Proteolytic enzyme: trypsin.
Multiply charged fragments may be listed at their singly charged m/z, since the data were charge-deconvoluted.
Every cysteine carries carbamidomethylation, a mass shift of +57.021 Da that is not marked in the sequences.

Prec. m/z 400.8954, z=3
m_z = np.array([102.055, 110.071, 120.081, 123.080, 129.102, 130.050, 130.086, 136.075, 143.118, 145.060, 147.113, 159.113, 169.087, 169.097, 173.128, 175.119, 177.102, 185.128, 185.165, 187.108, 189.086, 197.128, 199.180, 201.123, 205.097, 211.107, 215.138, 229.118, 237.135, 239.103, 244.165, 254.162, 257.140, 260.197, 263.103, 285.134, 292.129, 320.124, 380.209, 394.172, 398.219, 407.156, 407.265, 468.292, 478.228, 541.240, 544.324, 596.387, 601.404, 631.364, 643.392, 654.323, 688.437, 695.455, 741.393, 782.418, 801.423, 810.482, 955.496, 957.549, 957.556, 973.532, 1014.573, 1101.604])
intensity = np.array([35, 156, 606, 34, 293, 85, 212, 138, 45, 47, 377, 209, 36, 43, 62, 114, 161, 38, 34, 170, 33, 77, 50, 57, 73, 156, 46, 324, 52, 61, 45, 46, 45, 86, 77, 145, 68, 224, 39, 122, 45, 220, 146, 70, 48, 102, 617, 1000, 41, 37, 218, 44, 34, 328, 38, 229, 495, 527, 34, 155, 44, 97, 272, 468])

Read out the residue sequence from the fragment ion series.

Neutral precursor mass: 1199.664 Da, from m/z 400.8954 at charge 3+.

Stepping through the y ions from the C-terminus, beginning from water plus a proton (19.018):
y1 147.113: +128.095 = K
y 596.387: +449.274 = residues left unassigned
y 695.455: +99.068 = V
y 810.482: +115.027 = D
y 957.549: +147.067 = F
y 1014.573: +57.024 = G
y 1101.604: +87.031 = S
The last y ion falls 99.07 short of MH+, which corresponds to V

Reading the b ions from the N-terminus, with a proton (1.007) as the start:
b2 187.108: +186.101 = a mass that would fit S + V
b 955.496: +768.388 = residues left unassigned
Final b -> MH+ less water: 227.17 = a mass that would fit K + V

b 955.496 plus y 596.387 differs from the neutral mass plus two protons by 350.20 = residues left unassigned
b 955.496 plus y 147.113 differs from the neutral mass plus two protons by 99.07 = V

Putting the steps together: VSGFDV<gap 350.20>VK. This is not a full sequence.

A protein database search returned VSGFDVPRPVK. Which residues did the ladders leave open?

350.20 = PRP (calculated 350.207)
Calculated mass 1199.666 Da; observed 1199.664 Da.

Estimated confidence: firm
Marked peaks: immonium F = 120.081, y1-H2O = 129.102, y1-NH3 = 130.086, internal SG = 145.060, y1 = 147.113, a2 = 159.113, b2-H2O = 169.097, internal GF-CO = 177.102, b2 = 187.108, internal VP = 197.128, internal GF = 205.097, internal PR = 254.162, internal FD = 263.103, internal SGF = 292.129, internal GFD = 320.124, internal SGFD = 407.156, y5 = 596.387, y6 = 695.455, y7 = 810.482, b9 = 955.496, y8 = 957.549, y9 = 1014.573, y10 = 1101.604